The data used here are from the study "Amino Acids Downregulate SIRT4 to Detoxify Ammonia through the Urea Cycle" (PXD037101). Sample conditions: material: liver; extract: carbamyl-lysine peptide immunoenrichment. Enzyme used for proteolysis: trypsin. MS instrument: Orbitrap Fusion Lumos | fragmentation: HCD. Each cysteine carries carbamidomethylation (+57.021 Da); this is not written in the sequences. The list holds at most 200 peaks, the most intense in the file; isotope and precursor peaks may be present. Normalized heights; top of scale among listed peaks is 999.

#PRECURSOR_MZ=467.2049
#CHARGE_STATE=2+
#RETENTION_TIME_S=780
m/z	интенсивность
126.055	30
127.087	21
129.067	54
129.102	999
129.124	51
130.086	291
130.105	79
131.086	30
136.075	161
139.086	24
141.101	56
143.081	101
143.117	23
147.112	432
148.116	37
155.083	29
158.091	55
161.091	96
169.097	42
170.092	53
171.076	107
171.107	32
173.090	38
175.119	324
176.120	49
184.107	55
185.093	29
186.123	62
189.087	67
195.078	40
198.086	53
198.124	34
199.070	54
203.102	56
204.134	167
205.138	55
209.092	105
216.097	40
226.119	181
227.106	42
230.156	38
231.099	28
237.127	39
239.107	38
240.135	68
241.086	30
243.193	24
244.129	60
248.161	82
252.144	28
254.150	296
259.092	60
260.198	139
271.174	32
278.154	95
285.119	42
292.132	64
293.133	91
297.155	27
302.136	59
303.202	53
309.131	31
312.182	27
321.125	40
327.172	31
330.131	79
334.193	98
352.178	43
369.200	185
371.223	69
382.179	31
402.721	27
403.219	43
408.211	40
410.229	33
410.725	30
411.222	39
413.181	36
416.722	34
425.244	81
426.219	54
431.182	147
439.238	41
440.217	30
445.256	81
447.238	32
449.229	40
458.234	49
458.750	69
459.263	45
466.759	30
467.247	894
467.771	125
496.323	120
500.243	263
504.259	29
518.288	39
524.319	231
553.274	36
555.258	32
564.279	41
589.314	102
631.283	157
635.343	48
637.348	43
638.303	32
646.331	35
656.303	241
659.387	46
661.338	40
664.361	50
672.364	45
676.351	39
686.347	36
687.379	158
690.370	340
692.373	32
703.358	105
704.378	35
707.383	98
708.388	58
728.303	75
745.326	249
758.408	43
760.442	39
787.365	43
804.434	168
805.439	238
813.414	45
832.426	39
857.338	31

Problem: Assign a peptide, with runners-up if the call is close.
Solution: STNMMGHR
Posterior probability: 0.99

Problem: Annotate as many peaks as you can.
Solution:
y1-NH3+: 158.09
a2+: 161.09
b2-H2O+: 171.08
y1+: 175.12
y1+ 13C: 176.12
b2+: 189.09
b3-H2O+: 285.12
y2+: 312.18
y3-NH3+: 352.18
y3+: 369.20
y4+: 500.24
y5+: 631.28
y6-NH3+: 728.30
y6+: 745.33

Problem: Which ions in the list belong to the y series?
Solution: y1, y2, y3, y4, y5 and y6.

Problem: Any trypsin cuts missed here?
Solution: It has none.

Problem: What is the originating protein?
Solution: Translocation protein SEC62 (Sec62, Q8BU14), residues 36 to 43.